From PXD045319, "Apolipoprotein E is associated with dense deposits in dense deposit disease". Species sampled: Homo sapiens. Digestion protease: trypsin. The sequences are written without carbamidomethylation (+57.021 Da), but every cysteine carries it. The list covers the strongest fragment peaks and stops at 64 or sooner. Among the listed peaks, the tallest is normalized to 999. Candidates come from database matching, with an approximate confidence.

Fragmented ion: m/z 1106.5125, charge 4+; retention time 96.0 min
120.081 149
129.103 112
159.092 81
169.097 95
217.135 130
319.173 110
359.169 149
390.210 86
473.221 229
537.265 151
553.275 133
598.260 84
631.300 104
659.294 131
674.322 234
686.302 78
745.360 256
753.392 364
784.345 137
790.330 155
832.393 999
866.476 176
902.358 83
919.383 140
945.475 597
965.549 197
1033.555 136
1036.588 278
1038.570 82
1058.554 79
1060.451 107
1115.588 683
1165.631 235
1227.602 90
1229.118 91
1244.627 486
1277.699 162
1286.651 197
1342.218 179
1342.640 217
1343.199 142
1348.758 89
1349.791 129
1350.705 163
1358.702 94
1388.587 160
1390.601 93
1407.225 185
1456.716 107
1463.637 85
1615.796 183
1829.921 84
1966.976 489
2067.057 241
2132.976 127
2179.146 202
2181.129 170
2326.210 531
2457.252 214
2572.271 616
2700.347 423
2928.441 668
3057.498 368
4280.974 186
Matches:
* AAPFNNWM(ox)ESAMEDLQDMFIVHTIEEIEGLISAHDQFK: about even
* AAPFNNWMESAM(ox)EDLQDMFIVHTIEEIEGLISAHDQFK: about even
Localization is not certain.
Protein match: Alpha-actinin-4 (ACTN4, O43707); Organism: Homo sapiens
Matched peaks (best match):
832.393 → y7
1115.588 → y10
2928.441 → y25
2572.271 → y22
945.475 → y8
2326.210 → y20
1966.976 → y17
1244.627 → y11
2700.347 → y23
3057.498 → y26
745.360 → y6
674.322 → y5
473.221 → int. TIEE
2457.252 → y21
2179.146 → y19
1286.651 → y22^2+
4280.974 → y36
1407.225 → y24^2+
1615.796 → y14
537.265 → y4
359.169 → int. PFN
120.081 → F immonium
784.345 → b7-NH3
659.294 → int. PFNNW
129.103 → y1-H2O
169.097 → int. AP
1229.118 → y21^2+
1227.602 → y11-NH3
1829.921 → y16
598.260 → b6-NH3
159.092 → W immonium
1058.554 → y9